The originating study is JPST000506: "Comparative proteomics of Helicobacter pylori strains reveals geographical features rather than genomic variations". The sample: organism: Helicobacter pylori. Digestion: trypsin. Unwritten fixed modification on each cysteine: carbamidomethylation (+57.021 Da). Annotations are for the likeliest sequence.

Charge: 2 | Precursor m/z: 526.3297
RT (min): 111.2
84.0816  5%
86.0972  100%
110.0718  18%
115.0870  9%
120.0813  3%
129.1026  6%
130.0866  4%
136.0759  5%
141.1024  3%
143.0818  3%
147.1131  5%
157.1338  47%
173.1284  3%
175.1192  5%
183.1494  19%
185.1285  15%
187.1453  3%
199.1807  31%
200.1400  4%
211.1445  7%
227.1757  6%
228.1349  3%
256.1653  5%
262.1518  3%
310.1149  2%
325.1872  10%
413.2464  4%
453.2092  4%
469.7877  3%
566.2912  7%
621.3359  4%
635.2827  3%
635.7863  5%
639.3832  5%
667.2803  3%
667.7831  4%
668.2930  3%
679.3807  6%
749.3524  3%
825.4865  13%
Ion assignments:
- 84.0816: Imm-K-NH3
- 86.0972: Imm-L/I
- 110.0718: Imm-H
- 129.1026: y1-H2O
- 130.0866: y1-NH3
- 147.1131: y1
- 199.1807: a2
- 227.1757: b2
- 413.2464: y7^2+
- 453.2092: int(SVHE)
- 469.7877: y8^2+
- 639.3832: y5
- 679.3807: b6
- 825.4865: y7
Ranked matches: {"IISVHELIK": "99%"}
Mods: none
Chemical formula: C49H86N12O13
Intensity explained: 54%
Residues the ladder does not order: S3-V4, H5-E6